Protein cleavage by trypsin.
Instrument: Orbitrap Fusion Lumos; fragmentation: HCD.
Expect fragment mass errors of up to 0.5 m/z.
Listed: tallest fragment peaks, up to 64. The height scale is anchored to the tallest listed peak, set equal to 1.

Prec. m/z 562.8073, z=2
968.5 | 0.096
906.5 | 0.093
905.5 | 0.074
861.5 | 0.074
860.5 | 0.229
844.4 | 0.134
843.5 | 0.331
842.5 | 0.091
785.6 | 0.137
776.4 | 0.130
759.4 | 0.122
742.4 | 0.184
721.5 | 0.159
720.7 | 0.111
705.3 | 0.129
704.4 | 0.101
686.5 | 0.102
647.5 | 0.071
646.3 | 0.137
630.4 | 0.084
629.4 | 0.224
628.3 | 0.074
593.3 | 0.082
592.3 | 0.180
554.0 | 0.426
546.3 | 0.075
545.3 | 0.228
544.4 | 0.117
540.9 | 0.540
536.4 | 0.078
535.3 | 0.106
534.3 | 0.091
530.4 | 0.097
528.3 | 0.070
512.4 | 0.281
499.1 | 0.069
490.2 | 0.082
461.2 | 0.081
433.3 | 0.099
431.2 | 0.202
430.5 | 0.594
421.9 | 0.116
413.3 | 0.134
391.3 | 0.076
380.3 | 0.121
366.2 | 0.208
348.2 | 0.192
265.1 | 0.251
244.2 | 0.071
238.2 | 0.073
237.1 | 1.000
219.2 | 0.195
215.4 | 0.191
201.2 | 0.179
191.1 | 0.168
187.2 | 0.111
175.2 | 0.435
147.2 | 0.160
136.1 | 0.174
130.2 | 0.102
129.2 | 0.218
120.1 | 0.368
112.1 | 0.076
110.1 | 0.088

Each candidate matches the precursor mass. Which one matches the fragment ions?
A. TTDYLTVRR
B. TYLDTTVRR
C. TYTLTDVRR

C, that is, TYTLTDVRR. Ion types: b and y; matched: 3 for A, 5 for B and 10 for C.

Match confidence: 0.99
Identified fragments: 175.2 (y1+); 545.3 (y4+); 646.3 (y5+); 759.4 (y6+); 380.3 (y6++); 860.5 (y7+); 512.4 (y8++); 265.1 (b2+); 366.2 (b3+); 413.3 (y3-NH3+); 528.3 (y4-NH3+); 628.3 (y5-H2O+); 629.4 (y5-NH3+); 742.4 (y6-NH3+); 842.5 (y7-H2O+); 843.5 (y7-NH3+); 348.2 (b3-H2O+); 461.2 (b4-H2O+); 776.4 (b7-H2O+); 237.1 (a2+); 430.5 (y7++ or y3+); 554.0 (p-H2O++); 136.1 (imm. Y); 546.3 (y4+ 13C); 630.4 (y5-NH3+ 13C); 844.4 (y7-NH3+ 13C); 861.5 (y7+ 13C)